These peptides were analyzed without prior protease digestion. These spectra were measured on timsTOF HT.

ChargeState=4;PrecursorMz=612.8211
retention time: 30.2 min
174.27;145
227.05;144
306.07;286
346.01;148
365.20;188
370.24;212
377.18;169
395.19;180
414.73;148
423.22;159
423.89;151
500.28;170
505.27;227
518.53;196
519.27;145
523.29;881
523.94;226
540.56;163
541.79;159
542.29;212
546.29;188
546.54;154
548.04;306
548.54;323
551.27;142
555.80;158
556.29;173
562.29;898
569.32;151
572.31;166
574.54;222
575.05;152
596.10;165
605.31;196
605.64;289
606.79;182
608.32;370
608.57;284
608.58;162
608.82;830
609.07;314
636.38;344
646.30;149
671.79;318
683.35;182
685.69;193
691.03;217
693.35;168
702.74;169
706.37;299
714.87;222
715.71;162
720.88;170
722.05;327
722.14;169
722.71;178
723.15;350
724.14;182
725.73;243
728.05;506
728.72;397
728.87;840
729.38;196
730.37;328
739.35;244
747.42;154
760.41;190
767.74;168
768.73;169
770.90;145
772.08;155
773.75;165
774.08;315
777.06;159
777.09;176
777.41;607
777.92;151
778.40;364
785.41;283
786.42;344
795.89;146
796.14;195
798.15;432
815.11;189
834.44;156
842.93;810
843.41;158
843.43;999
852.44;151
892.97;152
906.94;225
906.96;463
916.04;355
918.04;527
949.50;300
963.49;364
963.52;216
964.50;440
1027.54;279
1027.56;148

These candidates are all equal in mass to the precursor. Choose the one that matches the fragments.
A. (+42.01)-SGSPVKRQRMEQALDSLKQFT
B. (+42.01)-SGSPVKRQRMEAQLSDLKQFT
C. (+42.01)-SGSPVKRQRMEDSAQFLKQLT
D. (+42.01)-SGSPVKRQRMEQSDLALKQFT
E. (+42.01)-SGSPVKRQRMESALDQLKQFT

Select E ((+42.01)-SGSPVKRQRMESALDQLKQFT).

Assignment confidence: near certain, 99%
Fragment annotation: 843.43 b15(2+) M+1, 562.29 b15(3+), 523.29 y4, 728.87 b13(2+), 842.93 b15(2+), 728.05 b19(3+), 906.96 b16(2+), 608.32 precursor-18(4+), 963.49 b17(2+), 636.38 y5, 774.08 y20(3+) M+1, 608.57 precursor-17(4+), 785.41 b14(2+), 1027.54 b18(2+), 725.73 y18(3+), 505.27 y4-18, 523.94 b14(3+), 370.24 QLK internal, 395.19 y3, 377.18 y3-18, 693.35 b12(2+), 572.31 RQRM internal, 773.75 y20(3+)